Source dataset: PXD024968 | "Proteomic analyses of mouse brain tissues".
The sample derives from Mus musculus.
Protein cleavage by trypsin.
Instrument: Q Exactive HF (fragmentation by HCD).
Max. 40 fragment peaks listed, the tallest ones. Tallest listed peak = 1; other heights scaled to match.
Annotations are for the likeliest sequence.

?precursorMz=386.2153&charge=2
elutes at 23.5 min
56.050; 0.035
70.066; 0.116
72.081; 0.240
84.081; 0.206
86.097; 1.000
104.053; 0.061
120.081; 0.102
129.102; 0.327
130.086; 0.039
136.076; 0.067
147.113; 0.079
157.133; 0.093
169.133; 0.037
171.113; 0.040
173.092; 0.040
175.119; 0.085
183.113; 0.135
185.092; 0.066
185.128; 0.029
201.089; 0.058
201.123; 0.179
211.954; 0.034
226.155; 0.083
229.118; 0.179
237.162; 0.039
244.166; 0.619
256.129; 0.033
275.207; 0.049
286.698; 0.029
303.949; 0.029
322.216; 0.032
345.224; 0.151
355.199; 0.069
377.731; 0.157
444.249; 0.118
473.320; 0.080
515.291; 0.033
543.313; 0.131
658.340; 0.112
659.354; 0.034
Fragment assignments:
- immonium P, 70.066
- immonium V, 72.081
- immonium K-NH3, 84.081
- immonium L/I, 86.097
- y1-H2O, 129.102
- y1-NH3, 130.086
- y1, 147.113
- VA internal, 171.113
- AE-CO internal, 173.092
- AE internal, 201.089
- a2, 201.123
- y2-H2O, 226.155
- b2, 229.118
- y2, 244.166
- y3-H2O, 355.199
- y4, 444.249
- y5, 543.313
- y6, 658.340
Suggested sequence: LDVAEPK
Conf.: confident, 99%
Mods: none
Monoisotopic mass: 770.4174 Da
Precursor error: -1.8 ppm
Matched intensity: 72%
Protein match: Obscurin (Obscn, A2AAJ9)
Organism: Mus musculus